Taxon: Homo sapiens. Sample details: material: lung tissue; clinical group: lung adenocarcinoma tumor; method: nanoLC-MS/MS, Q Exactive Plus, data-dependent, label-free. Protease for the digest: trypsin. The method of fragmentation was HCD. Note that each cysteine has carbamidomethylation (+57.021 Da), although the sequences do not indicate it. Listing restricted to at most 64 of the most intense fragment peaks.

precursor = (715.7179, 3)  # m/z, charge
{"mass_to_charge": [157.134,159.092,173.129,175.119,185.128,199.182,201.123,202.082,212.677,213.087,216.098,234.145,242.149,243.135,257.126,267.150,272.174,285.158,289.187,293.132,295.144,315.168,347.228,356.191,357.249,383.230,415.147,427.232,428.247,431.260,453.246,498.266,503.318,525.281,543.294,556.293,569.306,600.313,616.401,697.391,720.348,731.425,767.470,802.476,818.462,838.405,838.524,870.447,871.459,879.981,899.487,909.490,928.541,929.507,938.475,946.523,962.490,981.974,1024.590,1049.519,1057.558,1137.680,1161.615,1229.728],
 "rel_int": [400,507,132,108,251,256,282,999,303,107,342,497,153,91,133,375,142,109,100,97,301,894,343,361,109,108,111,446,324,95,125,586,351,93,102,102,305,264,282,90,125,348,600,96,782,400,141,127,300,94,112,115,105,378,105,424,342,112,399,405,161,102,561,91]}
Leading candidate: SNLIQQWLSQQSDLGVISK via the M+1 peak [0.90]
Theoretical neutral mass: 2143.1273 Da | Intensity explained: 47% | Protein match: CD109 antigen (CD109, Q6YHK3) | Position in protein: 173-191 | Species: Homo sapiens | Precursor neutral mass: 2144.132 Da (M+1 peak) | Stretches of unproven order: S1-N2, Q5-W7, S9-Q10, G15-V16, S18-K19
Matched peaks:
- imm W, 159.092
- int. LS-CO, 173.129
- int. LS, 201.123
- b(2), 202.082
- int. SQ, 216.098
- y(2), 234.145
- int. IQ, 242.149
- int. QQ, 257.126
- b(3), 315.168
- y(3), 347.228
- b(4), 428.247
- y(5), 503.318
- y(6), 616.401
- y(7), 731.425
- y(8), 818.462
- b(7), 870.447
- y(9)-NH3, 929.507
- y(9), 946.523
- y(10)-NH3, 1057.558
- y(11), 1161.615